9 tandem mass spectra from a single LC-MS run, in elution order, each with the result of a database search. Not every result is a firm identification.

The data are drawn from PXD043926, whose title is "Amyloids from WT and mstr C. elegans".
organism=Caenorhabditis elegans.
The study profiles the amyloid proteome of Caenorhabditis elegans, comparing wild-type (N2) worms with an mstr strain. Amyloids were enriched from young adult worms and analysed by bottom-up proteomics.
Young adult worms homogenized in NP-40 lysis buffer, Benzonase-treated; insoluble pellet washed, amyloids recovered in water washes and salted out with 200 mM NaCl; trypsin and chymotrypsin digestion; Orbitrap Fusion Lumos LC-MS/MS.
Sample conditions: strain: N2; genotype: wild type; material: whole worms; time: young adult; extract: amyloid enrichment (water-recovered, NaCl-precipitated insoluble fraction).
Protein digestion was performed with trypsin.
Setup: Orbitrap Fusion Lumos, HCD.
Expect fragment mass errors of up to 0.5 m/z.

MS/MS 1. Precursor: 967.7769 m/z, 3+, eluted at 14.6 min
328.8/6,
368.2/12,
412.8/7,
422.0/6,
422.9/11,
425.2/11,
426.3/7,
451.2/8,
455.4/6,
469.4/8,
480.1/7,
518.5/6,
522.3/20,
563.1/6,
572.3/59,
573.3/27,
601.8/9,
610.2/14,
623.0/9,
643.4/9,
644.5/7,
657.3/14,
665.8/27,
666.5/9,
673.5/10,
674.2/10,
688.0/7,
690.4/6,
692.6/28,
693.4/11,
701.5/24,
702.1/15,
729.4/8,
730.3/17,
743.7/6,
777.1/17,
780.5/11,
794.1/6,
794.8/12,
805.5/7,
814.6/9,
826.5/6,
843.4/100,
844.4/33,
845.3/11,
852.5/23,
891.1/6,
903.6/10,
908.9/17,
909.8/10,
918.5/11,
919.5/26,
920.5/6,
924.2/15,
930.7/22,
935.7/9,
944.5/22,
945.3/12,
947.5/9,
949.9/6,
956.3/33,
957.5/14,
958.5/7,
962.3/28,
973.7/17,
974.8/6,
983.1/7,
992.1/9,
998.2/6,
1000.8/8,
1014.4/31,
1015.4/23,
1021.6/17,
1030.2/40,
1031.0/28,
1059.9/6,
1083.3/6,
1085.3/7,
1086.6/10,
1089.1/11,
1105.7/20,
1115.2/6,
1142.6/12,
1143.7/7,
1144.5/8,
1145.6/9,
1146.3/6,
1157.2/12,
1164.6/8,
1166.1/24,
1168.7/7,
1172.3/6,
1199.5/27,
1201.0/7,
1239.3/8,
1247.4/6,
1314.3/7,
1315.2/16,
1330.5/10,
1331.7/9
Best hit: GGPRGPP[Oxidation]GP[Oxidation]GGPQGEAGEDGGAGNP[Oxidation]GTP[Oxidation]GQVR (fair)
Peaks accounted for:
mz,ion
572.3,y5
673.5,y6
730.3,y7
843.4,y8
957.5,y9
1014.4,y10
1142.6,y12
1199.5,y13
992.1,y21 2+
1105.7,y24 2+
368.2,b4
425.2,b5
522.3,b6
805.5,b9
919.5,b11
1144.5,b13
1330.5,b15
665.8,b15 2+
701.5,b16 2+
794.8,b18 2+
908.9,b21 2+
944.5,b22 2+
1030.2,b24 2+
1086.6,b25 2+
1115.2,b26 2+
826.5,y8-NH3
573.3,y5 iso1
844.4,y8 iso1
920.5,b11 iso1
958.5,y9 iso1
1015.4,y10 iso1
1143.7,y12 iso1
1331.7,b15 iso1

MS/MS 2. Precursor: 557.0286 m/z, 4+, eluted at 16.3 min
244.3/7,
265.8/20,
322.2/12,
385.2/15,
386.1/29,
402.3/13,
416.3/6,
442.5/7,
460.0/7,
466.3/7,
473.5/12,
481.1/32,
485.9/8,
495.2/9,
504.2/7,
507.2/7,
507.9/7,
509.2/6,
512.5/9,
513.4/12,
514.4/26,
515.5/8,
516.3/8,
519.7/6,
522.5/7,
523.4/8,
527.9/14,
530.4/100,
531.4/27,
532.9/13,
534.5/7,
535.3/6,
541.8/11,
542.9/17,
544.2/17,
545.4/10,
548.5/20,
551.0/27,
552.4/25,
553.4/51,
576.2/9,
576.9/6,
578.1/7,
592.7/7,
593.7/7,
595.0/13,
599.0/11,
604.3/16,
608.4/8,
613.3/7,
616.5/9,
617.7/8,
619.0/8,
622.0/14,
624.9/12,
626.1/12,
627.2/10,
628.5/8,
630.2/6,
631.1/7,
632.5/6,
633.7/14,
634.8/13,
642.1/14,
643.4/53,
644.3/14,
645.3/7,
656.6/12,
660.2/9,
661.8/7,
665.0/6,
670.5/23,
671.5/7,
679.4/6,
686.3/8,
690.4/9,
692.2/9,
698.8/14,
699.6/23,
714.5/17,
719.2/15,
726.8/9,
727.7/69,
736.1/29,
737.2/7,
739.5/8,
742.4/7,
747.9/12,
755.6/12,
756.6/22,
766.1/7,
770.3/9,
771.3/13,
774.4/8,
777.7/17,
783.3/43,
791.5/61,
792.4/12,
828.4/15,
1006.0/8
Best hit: RDLEEANMNHENQLGGLRK as its M+1 isotope (firm)
Calculated mass: 2223.0815 Da
Intensity explained: 35%
Protein match: Myosin-4 (unc-54, P02566)
Species: Caenorhabditis elegans
Peaks accounted for:
mz,ion
416.3,y3
473.5,y4
530.4,y5
771.3,y7
507.9,y9 2+
633.7,y11 2+
385.2,b3
514.4,b4
714.5,b6
828.4,b7
670.5,b11 2+
727.7,b12 2+
513.4,y5-NH3
244.3,a2
322.2,b5 2+ or y6 2+
643.4,b5 or y6
791.5,y14 2+ or b13 2+
552.4,precursor-H2O 4+
515.5,b4 iso1
531.4,y5 iso1

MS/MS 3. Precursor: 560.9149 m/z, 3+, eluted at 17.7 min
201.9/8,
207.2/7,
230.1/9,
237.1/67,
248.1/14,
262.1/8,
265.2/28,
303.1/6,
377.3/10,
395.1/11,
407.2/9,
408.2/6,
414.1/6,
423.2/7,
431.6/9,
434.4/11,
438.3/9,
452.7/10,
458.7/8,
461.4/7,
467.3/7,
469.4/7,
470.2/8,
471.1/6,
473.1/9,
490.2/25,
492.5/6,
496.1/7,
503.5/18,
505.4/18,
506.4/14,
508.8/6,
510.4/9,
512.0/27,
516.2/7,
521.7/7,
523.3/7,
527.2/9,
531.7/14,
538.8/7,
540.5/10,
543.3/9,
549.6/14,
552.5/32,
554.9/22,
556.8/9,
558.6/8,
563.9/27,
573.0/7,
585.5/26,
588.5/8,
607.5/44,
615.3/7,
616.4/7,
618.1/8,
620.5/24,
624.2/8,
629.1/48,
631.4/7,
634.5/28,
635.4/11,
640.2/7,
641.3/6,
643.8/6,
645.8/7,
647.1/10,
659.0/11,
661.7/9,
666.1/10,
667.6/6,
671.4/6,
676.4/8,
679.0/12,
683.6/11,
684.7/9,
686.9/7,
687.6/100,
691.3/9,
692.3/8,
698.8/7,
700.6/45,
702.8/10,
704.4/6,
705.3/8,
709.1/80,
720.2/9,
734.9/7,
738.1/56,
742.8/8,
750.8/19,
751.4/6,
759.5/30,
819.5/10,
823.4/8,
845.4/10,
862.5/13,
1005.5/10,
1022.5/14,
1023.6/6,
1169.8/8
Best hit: YTC[Carbamidomethyl]SFC[Carbamidomethyl]GK[Carbamyl]EAMKR (good)
Calculated mass: 1679.7218 Da
Precursor error: +0.6 ppm
Intensity explained: 32%
Protein match: Large ribosomal subunit protein eL43 (rpl-37A, Q9U2A8)
Species: Caenorhabditis elegans
Peaks accounted for:
mz,ion
303.1,y2
434.4,y3
505.4,y4
634.5,y5
862.5,y7
1022.5,y8
512.0,y8 2+
1169.8,y9
585.5,y9 2+
629.1,y10 2+
709.1,y11 2+
473.1,y11 3+
759.5,y12 2+
265.2,b2
819.5,b6
624.2,b10 2+
407.2,b3-H2O
237.1,a2
635.4,y5 iso1
1023.6,y8 iso1

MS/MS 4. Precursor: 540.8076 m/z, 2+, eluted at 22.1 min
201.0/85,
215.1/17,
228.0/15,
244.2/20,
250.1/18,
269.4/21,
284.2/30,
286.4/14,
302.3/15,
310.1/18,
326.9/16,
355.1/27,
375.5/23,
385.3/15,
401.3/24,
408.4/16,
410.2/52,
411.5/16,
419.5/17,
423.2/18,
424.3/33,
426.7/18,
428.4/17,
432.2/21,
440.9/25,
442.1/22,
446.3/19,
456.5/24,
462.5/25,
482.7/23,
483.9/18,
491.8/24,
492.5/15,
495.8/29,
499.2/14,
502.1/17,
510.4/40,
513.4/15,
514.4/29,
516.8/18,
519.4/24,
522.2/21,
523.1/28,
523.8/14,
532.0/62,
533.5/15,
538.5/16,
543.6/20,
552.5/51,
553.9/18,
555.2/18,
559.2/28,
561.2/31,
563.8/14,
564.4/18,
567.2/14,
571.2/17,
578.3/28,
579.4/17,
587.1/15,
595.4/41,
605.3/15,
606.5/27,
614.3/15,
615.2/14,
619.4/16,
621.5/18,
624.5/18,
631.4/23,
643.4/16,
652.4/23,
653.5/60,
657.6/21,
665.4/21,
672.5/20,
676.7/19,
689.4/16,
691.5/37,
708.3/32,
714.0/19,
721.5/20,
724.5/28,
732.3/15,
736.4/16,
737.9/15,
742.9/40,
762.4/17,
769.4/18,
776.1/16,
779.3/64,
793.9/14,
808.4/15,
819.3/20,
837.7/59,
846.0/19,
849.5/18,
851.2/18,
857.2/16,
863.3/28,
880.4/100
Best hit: SLTALK[Carbamyl]NYK (good)
Calculated mass: 1079.5975 Da
Precursor error: +2.9 ppm
Intensity explained: 19%
Peaks accounted for:
mz,ion
310.1,y2
424.3,y3
595.4,y4
708.3,y5
779.3,y6
880.4,y7
201.0,b2
284.2,b3-H2O
532.0,precursor-H2O 2+

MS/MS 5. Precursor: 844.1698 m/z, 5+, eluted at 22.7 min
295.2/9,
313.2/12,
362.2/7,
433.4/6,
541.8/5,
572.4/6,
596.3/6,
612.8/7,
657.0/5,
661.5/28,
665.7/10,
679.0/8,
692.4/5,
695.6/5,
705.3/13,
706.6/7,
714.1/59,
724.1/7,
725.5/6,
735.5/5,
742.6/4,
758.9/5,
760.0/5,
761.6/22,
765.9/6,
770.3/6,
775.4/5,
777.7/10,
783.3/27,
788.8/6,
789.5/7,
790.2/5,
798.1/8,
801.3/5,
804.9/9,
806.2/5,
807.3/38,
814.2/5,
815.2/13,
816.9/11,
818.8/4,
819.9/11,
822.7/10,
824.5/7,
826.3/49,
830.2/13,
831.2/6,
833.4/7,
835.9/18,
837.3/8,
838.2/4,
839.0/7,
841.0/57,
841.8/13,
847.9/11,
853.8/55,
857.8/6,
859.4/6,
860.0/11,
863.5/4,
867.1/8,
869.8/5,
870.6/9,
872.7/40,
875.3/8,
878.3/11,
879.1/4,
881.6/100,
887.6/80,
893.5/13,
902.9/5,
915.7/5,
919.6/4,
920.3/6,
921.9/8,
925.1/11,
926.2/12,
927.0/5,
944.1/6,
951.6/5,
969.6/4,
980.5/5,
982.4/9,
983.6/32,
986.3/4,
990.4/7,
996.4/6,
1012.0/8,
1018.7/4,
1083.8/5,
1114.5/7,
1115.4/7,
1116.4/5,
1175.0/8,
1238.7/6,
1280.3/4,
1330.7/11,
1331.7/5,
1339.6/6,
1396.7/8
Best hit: ETTKMVDSNHPDYSHEC[Carbamidomethyl]SIDQTTIPSQMGSN[Deamidated]QYASQK as its M+1 isotope (tentative); else ETTKMVDSNHPDYSHEC[Carbamidomethyl]SIDQTTIPSQMGSNQ[Deamidated]YASQK as its M+1 isotope (speculative)
Peaks accounted for, assuming the first:
mz,ion
362.2,y3
433.4,y4
596.3,y5
926.2,y8
983.6,y9
1114.5,y10
714.1,y13 2+
783.3,b20 3+
927.0,y8 iso1

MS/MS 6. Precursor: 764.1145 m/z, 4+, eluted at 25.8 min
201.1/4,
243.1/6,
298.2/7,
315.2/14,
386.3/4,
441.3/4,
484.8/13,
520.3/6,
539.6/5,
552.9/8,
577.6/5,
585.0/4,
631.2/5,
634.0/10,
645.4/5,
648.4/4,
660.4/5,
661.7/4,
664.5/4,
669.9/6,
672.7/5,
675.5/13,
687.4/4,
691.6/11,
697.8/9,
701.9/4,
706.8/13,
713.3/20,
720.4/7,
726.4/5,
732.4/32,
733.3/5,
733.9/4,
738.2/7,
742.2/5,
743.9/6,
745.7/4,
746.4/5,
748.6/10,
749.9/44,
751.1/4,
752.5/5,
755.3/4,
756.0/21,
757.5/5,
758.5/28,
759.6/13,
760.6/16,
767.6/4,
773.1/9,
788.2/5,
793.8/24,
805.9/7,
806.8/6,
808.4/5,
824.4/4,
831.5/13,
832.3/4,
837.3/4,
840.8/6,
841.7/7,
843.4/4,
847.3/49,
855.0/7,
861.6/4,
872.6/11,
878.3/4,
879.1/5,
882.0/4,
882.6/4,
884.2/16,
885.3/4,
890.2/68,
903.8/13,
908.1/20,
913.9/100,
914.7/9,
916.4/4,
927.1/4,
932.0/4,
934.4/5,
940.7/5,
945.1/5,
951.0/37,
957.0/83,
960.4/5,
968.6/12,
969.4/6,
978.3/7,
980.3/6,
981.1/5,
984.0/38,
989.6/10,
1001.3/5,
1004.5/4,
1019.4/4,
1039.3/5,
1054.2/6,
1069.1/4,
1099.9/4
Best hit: NAEAEC[Carbamidomethyl]IELREQN[Deamidated]NDLNAHVSALTGQR (tentative); else NAEAEC[Carbamidomethyl]IELREQNN[Deamidated]DLNAHVSALTGQR (speculative); else NAEAEC[Carbamidomethyl]IELREQNNDLN[Deamidated]AHVSALTGQR (speculative)
Protein match: Myosin-3 (myo-3, P12844)
Species: Caenorhabditis elegans
Peaks accounted for, assuming the first:
mz,ion
645.4,y6
732.4,y7
831.5,y8
968.6,y9
484.8,y9 2+
634.0,y12 2+
691.6,y13 2+
748.6,y14 2+
805.9,y15 2+
675.5,y18 3+
1069.1,y19 2+
756.0,y20 3+
793.8,y21 3+
847.3,y22 3+
890.2,y23 3+
913.9,y24 3+
957.0,y25 3+
315.2,b3
951.0,b16 2+
298.2,b3-NH3
713.3,y19 3+ or b12-H2O 2+
733.3,y7 iso1
832.3,y8 iso1
969.4,y9 iso1

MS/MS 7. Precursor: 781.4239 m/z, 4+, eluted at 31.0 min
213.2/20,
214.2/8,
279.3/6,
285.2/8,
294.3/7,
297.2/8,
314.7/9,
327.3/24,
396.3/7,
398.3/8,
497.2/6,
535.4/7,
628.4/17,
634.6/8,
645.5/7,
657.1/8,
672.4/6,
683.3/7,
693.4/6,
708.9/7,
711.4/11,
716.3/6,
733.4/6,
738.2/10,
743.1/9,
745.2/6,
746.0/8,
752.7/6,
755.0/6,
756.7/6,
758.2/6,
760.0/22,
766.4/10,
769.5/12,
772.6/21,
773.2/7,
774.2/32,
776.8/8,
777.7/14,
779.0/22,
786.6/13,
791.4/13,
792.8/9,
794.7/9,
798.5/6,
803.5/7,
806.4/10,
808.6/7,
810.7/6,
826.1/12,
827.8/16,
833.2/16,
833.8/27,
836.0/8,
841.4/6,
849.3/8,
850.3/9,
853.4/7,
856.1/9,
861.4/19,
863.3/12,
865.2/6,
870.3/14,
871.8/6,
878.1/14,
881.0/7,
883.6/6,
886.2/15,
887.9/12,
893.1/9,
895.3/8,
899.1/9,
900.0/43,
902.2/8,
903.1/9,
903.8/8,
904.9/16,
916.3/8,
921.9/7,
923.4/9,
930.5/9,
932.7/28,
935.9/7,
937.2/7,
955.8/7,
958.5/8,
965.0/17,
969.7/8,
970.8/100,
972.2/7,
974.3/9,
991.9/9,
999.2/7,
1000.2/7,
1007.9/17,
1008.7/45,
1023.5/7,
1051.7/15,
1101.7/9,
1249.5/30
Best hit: VLNVAQPAKVSPGTDKYNSYQQVVQLFK as its M+1 isotope (good)
Calculated mass: 3120.6608 Da
Intensity explained: 24%
Protein match: Peptidase_M13_N domain-containing protein (nep-17, O45569)
Species: Caenorhabditis elegans
Peaks accounted for:
mz,ion
294.3,y2
535.4,y4
634.6,y5
733.4,y6
861.4,y7
1007.9,y17 2+
1051.7,y18 2+
1249.5,y22 2+
970.8,y26 3+
213.2,b2
327.3,b3
803.5,b16 2+
863.3,b24 3+
794.7,b16-H2O 2+
398.3,a4

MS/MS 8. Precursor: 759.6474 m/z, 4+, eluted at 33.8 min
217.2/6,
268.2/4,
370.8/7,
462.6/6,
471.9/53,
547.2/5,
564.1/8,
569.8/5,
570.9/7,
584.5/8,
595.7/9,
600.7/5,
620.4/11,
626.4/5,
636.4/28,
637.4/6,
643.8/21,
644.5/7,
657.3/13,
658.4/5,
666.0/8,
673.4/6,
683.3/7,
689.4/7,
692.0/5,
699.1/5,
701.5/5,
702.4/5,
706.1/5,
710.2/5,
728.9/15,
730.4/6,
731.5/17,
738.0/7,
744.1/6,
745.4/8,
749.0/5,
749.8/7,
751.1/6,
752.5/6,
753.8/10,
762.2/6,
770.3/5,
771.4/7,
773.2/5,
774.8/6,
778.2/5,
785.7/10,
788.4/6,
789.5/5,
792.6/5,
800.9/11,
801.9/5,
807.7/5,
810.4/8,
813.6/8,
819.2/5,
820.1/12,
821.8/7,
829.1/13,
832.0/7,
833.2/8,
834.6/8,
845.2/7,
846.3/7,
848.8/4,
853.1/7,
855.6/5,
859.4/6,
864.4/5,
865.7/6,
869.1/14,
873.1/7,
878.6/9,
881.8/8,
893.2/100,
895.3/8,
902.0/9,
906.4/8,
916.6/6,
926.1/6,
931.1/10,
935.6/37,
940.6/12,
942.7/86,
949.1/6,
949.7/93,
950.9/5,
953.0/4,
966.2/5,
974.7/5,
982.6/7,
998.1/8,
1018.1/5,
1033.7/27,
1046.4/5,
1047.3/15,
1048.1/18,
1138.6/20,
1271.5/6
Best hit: AGREYRYLFN[Deamidated]GQLSAGLPVPSTPQGISR (good)
Calculated mass: 3034.5625 Da
Precursor error: -0.6 ppm
Intensity explained: 45%
Protein match: Vitellogenin-6 (vit-6, P18948)
Species: Caenorhabditis elegans
Peaks accounted for:
mz,ion
657.3,y6
942.7,y9
471.9,y9 2+
1138.6,y11
1271.5,b10
636.4,b10 2+
728.9,b12 2+
785.7,b13 2+
829.1,b14 2+
893.2,b16 2+
595.7,b16 3+
949.7,b17 2+
1047.3,b19 2+
820.1,b14-H2O 2+
869.1,b24 3+ or y24-H2O 3+
940.6,y19 2+ or b17-H2O 2+
658.4,y6 iso1

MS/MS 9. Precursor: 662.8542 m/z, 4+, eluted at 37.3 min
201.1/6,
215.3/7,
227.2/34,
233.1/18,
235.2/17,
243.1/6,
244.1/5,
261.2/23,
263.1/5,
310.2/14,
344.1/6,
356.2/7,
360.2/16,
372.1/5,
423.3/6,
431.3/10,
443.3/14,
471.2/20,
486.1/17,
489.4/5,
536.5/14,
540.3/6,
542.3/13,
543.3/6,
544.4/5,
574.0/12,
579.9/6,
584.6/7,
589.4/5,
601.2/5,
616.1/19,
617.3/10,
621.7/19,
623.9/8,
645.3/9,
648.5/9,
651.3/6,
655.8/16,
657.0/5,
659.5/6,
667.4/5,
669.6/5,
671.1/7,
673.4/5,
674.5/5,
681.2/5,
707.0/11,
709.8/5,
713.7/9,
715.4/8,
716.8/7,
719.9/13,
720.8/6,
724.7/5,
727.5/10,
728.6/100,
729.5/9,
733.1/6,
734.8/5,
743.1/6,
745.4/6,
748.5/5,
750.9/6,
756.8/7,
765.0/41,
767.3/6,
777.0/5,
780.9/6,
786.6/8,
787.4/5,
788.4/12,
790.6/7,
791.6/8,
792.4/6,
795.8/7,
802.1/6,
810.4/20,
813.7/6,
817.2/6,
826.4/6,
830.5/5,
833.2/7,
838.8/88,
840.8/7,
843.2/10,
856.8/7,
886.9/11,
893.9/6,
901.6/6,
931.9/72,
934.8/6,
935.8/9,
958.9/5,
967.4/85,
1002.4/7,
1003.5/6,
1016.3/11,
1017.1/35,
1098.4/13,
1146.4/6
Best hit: IIEPYVAWGYPNNKTIHDLLYK as its M+1 isotope (fair); else IIEPYVAWGYPNN[Deamidated]KTIHDLLYK (speculative); else IIEPYVAWGYPN[Deamidated]NKTIHDLLYK (speculative)
Protein match: Large ribosomal subunit protein uL30 (rpl-7, O01802)
Species: Caenorhabditis elegans
Peaks accounted for, assuming the first:
mz,ion
310.2,y2
423.3,y3
536.5,y4
651.3,y5
788.4,y6
901.6,y7
1002.4,y8
728.6,y12 2+
486.1,y12 3+
810.4,y13 2+
838.8,y14 2+
931.9,y15 2+
967.4,y16 2+
1016.3,y17 2+
1098.4,y18 2+
765.0,y19 3+
227.2,b2
356.2,b3
715.4,b6
786.6,b7
645.3,b11 2+ or y16 3+
1003.5,y8 iso1